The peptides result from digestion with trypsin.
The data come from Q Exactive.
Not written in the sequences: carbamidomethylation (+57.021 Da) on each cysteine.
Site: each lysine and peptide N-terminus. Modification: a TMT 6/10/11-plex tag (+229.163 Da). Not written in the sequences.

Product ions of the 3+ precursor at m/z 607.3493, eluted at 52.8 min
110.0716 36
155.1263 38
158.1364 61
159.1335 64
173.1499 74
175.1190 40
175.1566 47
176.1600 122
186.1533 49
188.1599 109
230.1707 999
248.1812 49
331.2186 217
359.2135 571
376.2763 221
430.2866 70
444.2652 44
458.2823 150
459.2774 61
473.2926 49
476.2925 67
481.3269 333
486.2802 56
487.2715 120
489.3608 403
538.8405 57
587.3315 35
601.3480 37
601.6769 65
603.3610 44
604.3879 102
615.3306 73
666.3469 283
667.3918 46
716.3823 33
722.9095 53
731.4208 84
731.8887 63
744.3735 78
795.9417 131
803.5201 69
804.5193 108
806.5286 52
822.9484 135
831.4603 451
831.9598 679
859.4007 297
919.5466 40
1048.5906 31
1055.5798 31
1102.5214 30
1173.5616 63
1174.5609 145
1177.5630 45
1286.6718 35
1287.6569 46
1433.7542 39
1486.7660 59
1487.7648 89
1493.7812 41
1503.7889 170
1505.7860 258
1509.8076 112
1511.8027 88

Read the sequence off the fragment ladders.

With a charge of 3+, the precursor at m/z 607.3493 amounts to 1819.026 Da as a neutral molecule.

Start at 19.018 (water plus a proton) and follow the y series from the C-terminus:
y1 376.2763: +357.2585 = K(+229.16)
y2 489.3608: +113.0845 = L/I
y3 604.3879: +115.0271 = D
What remains between the final y ion and the whole peptide (MH+)? 1215.65 = an unassigned stretch

Start at 1.007 (a proton) and follow the b series from the N-terminus:
b1 359.2135: +358.2062 = E with the terminal +229.16
b2 487.2715: +128.0580 = Q
b3 615.3306: +128.0591 = Q
b4 744.3735: +129.0429 = E
b5 859.4007: +115.0272 = D

b 859.4007 plus y 604.3879 differs from the neutral mass plus two protons by 357.25 = K(+229.16)

Assigned peptide EQQEDKDLK, theoretical mass 1819.030 Da. Note that the steps do not separate L from I.

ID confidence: firm
Peak assignments:
ion	m/z
y1+ +K	376.2763
y2+ +L	489.3608
y3+ +D	604.3879
y4++ +K	481.3269
y5++ +D	538.8405
y6++ +E	603.3610
y7++ +Q	667.3918
y8++ +Q	731.4208
b1+ +E	359.2135
b2+ +Q	487.2715
b3+ +Q	615.3306
b4+ +E	744.3735
b5+ +D	859.4007
b7++ +KD	666.3469
y8-NH3++	722.9095
a1+	331.2186
a2+	459.2774
a3+	587.3315
a4+	716.3823
precursor-H2O+++	601.3480
precursor-NH3+++	601.6769
whole tag	230.1707